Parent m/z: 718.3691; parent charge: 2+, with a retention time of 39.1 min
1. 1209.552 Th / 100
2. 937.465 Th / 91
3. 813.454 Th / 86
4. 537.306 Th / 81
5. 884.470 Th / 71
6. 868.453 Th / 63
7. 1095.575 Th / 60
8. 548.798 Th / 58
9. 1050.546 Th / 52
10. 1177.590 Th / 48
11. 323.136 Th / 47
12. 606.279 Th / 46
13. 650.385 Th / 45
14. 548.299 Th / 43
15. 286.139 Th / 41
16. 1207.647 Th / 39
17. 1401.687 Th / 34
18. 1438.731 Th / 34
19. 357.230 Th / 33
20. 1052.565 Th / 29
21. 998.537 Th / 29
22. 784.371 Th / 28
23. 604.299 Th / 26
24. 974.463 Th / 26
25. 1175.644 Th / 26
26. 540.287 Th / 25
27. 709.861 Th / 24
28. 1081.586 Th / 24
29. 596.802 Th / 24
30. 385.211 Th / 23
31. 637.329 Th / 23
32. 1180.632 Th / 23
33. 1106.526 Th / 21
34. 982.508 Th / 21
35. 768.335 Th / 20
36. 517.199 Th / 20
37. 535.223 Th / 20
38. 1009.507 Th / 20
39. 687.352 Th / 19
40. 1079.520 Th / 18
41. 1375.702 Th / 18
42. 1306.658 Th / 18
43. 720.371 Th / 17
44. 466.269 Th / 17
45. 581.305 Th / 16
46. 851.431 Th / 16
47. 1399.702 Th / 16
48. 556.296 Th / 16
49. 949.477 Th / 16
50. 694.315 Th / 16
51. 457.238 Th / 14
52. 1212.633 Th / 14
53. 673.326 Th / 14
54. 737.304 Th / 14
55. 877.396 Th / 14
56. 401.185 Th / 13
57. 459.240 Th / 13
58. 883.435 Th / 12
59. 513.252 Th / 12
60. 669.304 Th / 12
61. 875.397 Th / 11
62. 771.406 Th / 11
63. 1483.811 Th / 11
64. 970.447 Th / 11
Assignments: 466.269 is y4, 537.306 is y5 +A, 650.385 is y6 +L, 813.454 is y7 +Y, 884.470 is y8 +A, 998.537 is y9 +N, 1095.575 is y10 +P, 548.299 is y10(2+), 1306.658 is y12 +PN, 970.447 is b9, 596.802 is y11-17(2+), 323.136 is b3-18, 535.223 is b5-17, 768.335 is b7-18, 709.861 is precursor-17(2+), 548.798 is y10(2+) iso1
Matches:
1. EPNPNAYLATFAK [99%]
Modifications: none; Chemical formula: C66H98N16O20; Calculated mass: 1434.7143 Da; Precursor error: +6.5 ppm; Intensity explained: 34%; Backbone bonds with an ion: 8 of 12; Precursor neutral mass: 1434.724 Da; Order not fixed by the main ion series: P2-N3, T10-K13
Further peaks fit a co-eluting peptide: DIGVISYNDTPLK (2+, m/z 717.88): 286.139 is b3, 385.211 is b4, 937.465 is y8, 1050.546 is y9

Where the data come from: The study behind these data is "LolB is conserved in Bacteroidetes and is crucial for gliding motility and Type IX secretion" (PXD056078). Taxonomy: Flavobacterium johnsoniae. The protease here was trypsin. Tandem mass spectra were obtained on timsTOF Pro.